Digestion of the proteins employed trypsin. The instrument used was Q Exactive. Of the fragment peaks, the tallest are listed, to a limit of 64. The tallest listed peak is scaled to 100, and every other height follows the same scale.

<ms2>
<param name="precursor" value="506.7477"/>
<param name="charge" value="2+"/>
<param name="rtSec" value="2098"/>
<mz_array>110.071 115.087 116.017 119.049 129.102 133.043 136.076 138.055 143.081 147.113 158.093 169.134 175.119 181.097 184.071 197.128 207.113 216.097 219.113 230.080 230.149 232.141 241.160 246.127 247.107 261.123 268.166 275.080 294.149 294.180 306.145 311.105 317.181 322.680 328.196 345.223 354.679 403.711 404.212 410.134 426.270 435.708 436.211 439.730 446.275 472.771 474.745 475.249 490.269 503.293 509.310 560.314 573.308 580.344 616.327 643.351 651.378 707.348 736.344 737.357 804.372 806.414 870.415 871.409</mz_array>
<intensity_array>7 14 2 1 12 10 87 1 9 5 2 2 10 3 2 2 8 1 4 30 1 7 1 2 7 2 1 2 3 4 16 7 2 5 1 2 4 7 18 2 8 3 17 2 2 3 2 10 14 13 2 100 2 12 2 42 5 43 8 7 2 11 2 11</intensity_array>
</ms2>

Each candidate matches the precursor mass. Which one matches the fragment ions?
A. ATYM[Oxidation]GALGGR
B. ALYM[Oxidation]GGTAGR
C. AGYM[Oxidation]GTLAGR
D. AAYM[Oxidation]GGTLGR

Candidate D, AAYM[Oxidation]GGTLGR. Ion types: b and y; matched: 2 for A, 2 for B, 2 for C and 11 for D.

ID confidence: near certain
Peak identities:
175.119 → y1
232.141 → y2
345.223 → y3
446.275 → y4
503.293 → y5
560.314 → y6
707.348 → y7
870.415 → y8
435.708 → y8(2+)
143.081 → b2
306.145 → b3
158.093 → y1-17
328.196 → y3-17
643.351 → y7-64
806.414 → y8-64
403.711 → y8-64(2+)
115.087 → a2
474.745 → precursor-64(2+)
216.097 → internal-GGT
311.105 → internal-YM[Oxidation]
136.076 → immonium Y